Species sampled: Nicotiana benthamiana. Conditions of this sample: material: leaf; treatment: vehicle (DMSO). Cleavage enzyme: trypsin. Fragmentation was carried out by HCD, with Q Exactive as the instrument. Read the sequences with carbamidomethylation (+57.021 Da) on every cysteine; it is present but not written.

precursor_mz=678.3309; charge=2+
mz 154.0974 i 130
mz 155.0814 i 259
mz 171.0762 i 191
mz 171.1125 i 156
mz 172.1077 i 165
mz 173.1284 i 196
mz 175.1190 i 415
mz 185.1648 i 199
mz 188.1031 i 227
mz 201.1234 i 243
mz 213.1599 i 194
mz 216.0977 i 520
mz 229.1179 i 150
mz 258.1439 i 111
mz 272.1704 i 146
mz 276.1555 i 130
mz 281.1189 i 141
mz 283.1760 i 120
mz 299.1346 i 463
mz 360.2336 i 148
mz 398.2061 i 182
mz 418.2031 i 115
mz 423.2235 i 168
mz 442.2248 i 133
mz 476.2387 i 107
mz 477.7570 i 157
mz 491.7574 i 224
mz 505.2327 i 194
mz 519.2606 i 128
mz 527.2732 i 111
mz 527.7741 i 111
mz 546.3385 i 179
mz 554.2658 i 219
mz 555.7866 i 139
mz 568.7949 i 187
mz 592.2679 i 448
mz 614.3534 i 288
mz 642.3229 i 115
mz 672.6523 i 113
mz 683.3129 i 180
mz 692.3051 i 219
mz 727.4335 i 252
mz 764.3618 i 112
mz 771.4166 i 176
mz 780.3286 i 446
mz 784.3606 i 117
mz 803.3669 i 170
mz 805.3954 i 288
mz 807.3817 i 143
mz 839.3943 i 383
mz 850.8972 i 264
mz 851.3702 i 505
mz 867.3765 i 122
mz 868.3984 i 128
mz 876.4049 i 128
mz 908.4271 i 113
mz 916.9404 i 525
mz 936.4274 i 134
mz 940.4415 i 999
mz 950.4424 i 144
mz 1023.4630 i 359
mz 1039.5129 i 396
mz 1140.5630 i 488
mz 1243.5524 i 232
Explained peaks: y_2 +Q(deam)K (276.1555), y_3 +F (423.2235), y_4 +M (554.2658), y_5 +E (683.3129), y_7 +GV (839.3943), y_8 +T (940.4415), y_9 +V (1039.5129), y_10 +T (1140.5630), b_2 +NT (216.0977), y_2-H2O (258.1439), y_6-H2O (764.3618), b_3-H2O (299.1346), b_4-H2O (398.2061), a_2 (188.1031)
Putative IDs:
  NTTVTGVEMFQ(deam)K - very high, 99%
Elemental formula: C58H94N14O21S; Calculated mass: 1354.6439 Da; Error: +2.5 ppm; Backbone bonds with an ion: 8 of 11; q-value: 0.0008; Measured neutral mass: 1354.647 Da